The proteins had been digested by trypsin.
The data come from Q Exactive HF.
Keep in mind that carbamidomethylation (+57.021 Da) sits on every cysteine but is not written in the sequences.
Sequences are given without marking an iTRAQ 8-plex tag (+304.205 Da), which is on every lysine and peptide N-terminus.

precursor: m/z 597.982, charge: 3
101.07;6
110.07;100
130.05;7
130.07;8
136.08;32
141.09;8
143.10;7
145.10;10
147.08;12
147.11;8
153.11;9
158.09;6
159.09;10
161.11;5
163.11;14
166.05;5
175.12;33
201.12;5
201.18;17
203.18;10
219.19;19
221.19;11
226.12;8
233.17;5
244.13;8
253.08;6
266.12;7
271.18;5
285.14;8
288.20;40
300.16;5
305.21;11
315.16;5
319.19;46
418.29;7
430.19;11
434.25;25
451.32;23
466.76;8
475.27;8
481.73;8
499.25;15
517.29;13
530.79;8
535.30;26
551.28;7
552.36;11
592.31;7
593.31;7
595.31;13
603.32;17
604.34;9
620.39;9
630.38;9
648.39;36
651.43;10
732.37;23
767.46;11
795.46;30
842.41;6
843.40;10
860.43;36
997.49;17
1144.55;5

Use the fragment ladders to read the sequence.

Charge 3+ and m/z 597.982 put the neutral mass of the precursor at 1790.924 Da.

y-ion series, C-terminus onward, starting at 19.018 (water plus a proton):
y1 175.12: +156.10 = R
y2 288.20: +113.08 = L/I
y4 603.32: +315.12 = a gap that could be E + W
y5 732.37: +129.05 = E
y6 860.43: +128.06 = Q
y7 997.49: +137.06 = H
y8 1144.55: +147.06 = F
Delta (MH+ - last y): 647.38 = residues left unassigned

For the b series, read from the N-terminus and start from a proton (1.007):
b1 434.25: +433.24 = E with the terminal +304.21
b2 535.30: +101.05 = T
b3 648.39: +113.09 = L/I
b4 795.46: +147.07 = F

Reading, N- to C-terminus: ETLFHQE[315.12 Da]LR (unresolved stretches are given as masses). Mass does not tell L from I, so L stands for either.

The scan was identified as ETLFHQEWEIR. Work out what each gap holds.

WE weighs 315.122, for the gap of 315.12.
The whole peptide comes to 1790.926 Da, against 1790.924 measured.

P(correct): 0.99
Explained peaks: 110.07: immonium H, 288.20: y2, 648.39: b3, 860.43: y6, 175.12: y1, 795.46: b4, 535.30: b2, 434.25: b1, 732.37: y5, 997.49: y7, 603.32: y4, 499.25: y7^2, 517.29: b2-H2O, 595.31: b7^2, 767.46: a4, 159.09: immonium W, 843.40: y6-NH3, 620.39: a3, 630.38: b3-H2O, 466.76: b5^2, 530.79: b6^2, 285.14: internal FH, 266.12: internal HQ, 592.31: precursor-NH3^3, 158.09: y1-NH3, 101.07: immonium Q, 842.41: y6-H2O, 1144.55: y8, 271.18: y2-NH3